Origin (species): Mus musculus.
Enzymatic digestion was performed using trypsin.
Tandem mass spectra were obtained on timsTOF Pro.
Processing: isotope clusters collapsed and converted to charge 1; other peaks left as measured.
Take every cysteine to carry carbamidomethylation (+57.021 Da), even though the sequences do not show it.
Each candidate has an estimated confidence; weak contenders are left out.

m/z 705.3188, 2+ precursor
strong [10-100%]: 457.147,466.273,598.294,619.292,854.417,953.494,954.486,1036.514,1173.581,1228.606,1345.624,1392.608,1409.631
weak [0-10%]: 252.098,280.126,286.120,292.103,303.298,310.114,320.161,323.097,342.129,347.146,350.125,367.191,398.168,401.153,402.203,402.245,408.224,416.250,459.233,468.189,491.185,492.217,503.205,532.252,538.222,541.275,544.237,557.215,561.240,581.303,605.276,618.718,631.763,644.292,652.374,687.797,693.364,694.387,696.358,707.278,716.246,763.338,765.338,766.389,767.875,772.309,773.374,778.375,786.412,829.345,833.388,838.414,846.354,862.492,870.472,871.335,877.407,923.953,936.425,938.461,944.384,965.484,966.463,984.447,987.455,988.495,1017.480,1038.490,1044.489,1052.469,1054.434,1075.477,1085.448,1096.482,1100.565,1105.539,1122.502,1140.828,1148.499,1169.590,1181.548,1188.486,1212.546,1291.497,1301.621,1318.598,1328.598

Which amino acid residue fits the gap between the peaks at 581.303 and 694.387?
The gap amounts to 113.084; the matching residue is leucine or isoleucine (L/I) at residue mass 113.084.

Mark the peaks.
466.273 [y3]; 581.303 [y4]; 694.387 [y5]; 854.417 [y6]; 953.494 [y7]; 619.292 [y9++]; 310.114 [b3]; 457.147 [b4]; 716.246 [b6]; 1173.581 [y9-CH4SO]; 292.103 [b3-H2O]; 492.217 [b5-CH4SO]; 765.338 [b7-CH4SO]; 1054.434 [b9-H2O]; 1409.631 [parent]

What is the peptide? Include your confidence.
DGHM[Oxidation]VCLDKYR [99%]

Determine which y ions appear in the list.
y3, y4, y5, y6, y7 and y9.

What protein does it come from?
Phospholipid hydroperoxide glutathione peroxidase GPX4 (Gpx4, O70325), residues 50 to 60.